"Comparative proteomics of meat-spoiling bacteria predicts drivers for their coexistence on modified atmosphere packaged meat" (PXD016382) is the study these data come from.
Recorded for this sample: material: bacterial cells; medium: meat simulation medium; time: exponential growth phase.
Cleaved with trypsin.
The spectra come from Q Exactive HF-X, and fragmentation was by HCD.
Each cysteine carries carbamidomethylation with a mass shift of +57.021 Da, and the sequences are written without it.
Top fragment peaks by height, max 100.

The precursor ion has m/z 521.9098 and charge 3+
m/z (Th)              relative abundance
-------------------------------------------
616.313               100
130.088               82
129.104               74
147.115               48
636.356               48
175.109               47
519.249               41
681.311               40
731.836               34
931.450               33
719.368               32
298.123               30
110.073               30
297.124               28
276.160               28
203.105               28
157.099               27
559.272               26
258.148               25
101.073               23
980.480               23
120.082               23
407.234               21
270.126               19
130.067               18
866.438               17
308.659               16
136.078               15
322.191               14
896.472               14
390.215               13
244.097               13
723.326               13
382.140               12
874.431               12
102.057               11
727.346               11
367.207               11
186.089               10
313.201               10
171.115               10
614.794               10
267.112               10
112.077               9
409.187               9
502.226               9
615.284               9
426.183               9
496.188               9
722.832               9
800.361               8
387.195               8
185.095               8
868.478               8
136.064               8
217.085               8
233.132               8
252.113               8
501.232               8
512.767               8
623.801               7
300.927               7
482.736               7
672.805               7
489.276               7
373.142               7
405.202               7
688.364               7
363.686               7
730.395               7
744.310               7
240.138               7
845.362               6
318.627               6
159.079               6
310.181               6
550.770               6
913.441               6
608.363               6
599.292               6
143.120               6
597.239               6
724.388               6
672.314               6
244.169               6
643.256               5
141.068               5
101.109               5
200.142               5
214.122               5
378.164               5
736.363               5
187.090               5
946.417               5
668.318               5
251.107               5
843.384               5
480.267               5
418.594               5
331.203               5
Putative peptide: TTDEHNFTVNEEK
Chance of being right: 99%
Monoisotopic mass: 1562.6849 Da; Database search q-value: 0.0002; From protein: Pseudouridine synthase (RAK27_04640, A0AAW9JMW6); Location: 3-15; Species: Carnobacterium maltaromaticum; Order not shown by the fragments: T8-V9
Fragment ions: 130.088 (y1-NH3); 129.104 (y1-H2O); 147.115 (y1); 175.109 (a2); 519.249 (y4); 681.311 (y11++); 731.836 (y12++); 719.368 (y6); 110.073 (imm H); 276.160 (y2); 203.105 (b2); 559.272 (y9++); 258.148 (y2-H2O); 980.480 (y8); 120.082 (imm F); 866.438 (y7); 244.097 (NE internal); 723.326 (y12-NH3++); 382.140 (DEH internal); 102.057 (imm E); 614.794 (y10-H2O++); 267.112 (EH internal); 502.226 (y4-NH3); 615.284 (y10-NH3++); 496.188 (DEHN internal); 722.832 (y12-H2O++); 387.195 (y3-H2O); 185.095 (b2-H2O); 217.085 (TD internal); 252.113 (HN internal); 501.232 (y4-H2O); 623.801 (y10++); 672.805 (y11-NH3++); 373.142 (NEE internal); 405.202 (y3); 845.362 (b7); 101.109 (imm K); 214.122 (VN internal)
Further peaks fit a co-eluting peptide: GVRPPEPYK (2+), giving 157.099 (b2); 310.181 (y2); 313.201 (b3); 407.234 (y3); 636.356 (b6); 896.472 (b8)